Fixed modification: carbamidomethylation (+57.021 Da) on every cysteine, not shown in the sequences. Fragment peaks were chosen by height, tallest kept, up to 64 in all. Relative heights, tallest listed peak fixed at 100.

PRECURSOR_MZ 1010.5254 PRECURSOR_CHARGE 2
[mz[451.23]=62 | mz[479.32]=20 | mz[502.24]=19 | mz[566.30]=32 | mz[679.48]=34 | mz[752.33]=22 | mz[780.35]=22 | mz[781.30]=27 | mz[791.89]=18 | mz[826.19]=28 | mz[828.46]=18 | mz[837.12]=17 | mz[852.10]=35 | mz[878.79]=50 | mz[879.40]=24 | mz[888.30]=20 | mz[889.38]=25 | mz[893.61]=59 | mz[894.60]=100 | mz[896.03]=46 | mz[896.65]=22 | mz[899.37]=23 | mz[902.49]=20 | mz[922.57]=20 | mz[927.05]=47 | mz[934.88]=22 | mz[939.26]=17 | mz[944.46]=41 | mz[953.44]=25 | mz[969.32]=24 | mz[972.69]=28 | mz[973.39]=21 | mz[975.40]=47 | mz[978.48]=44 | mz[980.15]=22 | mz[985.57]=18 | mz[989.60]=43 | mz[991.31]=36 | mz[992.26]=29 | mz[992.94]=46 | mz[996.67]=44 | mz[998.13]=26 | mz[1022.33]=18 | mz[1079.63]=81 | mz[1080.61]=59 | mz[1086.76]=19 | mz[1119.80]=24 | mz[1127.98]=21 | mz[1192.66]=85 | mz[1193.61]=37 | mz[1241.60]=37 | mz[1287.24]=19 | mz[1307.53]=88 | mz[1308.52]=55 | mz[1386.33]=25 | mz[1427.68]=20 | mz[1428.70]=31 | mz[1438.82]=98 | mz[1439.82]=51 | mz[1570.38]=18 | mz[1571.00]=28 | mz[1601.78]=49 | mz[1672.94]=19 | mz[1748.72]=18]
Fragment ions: y3 451.23 | y4 566.30 | y5 679.48 | y6 780.35 | b7 828.46 | y14++ 837.12 | y15++ 893.61 | y7 894.60 | y16++ 975.40 | y9 1079.63 | y9 isotope 1080.61 | y10 1192.66 | y10 isotope 1193.61 | y11 1307.53 | y11 isotope 1308.52 | y12 1438.82 | y12 isotope 1439.82 | y13 1601.78 | y14 1672.94
What it could be:
#1 AYLAYMDLGKNTLDIYR, 0.99
PTMs: none; Chemical formula: C92H142N22O27S; Cleavages seen: 13 of 16; Observed mass: 2019.036 Da

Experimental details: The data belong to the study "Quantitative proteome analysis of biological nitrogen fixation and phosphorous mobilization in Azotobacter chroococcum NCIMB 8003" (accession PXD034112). Sample details: organism: Azotobacter chroococcum; strain: NCIMB 8003; material: cells. The proteins underwent trypsin digestion. These are CID spectra acquired on Orbitrap Fusion. The fragment scans are low resolution (about ±0.5 m/z).